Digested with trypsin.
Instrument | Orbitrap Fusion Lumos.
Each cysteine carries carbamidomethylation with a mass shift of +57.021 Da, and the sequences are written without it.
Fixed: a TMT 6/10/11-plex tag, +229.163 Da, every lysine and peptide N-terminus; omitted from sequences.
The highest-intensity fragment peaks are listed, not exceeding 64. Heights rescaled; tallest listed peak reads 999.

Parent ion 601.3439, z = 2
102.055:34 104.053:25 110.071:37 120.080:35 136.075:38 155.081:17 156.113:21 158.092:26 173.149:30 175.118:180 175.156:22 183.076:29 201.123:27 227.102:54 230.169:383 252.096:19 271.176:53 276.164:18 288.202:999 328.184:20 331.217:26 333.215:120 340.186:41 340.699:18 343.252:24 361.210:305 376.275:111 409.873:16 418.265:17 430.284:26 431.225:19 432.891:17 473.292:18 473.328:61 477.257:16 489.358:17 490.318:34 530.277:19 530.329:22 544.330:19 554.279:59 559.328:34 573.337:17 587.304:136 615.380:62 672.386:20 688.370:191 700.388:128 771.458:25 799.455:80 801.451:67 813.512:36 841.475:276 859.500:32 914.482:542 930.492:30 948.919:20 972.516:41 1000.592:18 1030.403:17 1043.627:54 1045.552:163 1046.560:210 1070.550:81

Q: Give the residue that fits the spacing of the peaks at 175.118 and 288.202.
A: Measured gap 113.084 versus residue mass 113.084: a match to leucine or isoleucine (L/I).

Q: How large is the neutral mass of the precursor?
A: 1200.673 Da, the result of (m/z minus 1.00728) times 2.

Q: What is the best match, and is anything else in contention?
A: MPELVDLR [98%]

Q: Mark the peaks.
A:
- immonium E, 102.06
- immonium M, 104.05
- y1-17, 158.09
- y1, 175.12
- int(PE), 227.10
- tag ion, 230.17
- y2-17, 271.18
- y2, 288.20
- int(LVD), 328.18
- a1, 333.22
- int(PEL), 340.19
- b1, 361.21
- int(PELVD), 554.28
- b3, 587.30
- y5, 615.38
- b4, 700.39
- a5, 771.46
- b5, 799.46
- y7, 841.48
- b6, 914.48

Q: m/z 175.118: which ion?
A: Ion y1 is the peak at m/z 175.118: the last residue (R), charge 1+.

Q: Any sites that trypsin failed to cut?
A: Missed sites: 0.